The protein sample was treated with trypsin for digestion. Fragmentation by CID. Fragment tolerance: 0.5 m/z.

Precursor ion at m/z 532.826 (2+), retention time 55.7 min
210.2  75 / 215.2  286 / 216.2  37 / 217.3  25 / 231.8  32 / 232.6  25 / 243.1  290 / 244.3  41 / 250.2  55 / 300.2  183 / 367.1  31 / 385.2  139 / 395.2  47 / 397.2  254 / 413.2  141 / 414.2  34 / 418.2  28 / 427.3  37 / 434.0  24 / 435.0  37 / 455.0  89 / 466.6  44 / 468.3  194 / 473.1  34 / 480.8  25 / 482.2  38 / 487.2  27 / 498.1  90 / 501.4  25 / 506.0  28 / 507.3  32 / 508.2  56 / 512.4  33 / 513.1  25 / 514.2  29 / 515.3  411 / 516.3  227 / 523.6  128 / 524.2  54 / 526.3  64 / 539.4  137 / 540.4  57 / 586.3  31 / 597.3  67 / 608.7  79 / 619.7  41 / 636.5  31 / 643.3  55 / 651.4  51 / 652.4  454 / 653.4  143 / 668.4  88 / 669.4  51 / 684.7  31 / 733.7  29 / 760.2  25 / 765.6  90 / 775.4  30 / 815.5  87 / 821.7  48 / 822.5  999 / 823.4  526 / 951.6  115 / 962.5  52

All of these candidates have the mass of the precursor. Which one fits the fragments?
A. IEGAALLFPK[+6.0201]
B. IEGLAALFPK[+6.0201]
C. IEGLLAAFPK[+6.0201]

IEGLLAAFPK[+6.0201], candidate C. Matching b and y ions: 9 for A, 11 for B and 15 for C.

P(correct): 99%
Fragment ions: y2 (250.2), y3 (397.2), y4 (468.3), y5 (539.4), y6 (652.4), y7 (765.6), y8 (822.5), y9 (951.6), b2 (243.1), b3 (300.2), b4 (413.2), b5 (526.3), b6 (597.3), b7 (668.4), b8 (815.5), b4-H2O (395.2), b5-H2O (508.2), a2 (215.2), a4 (385.2), b4 M+1 (414.2), y5 M+1 (540.4), y6 M+1 (653.4), y8 M+1 (823.4)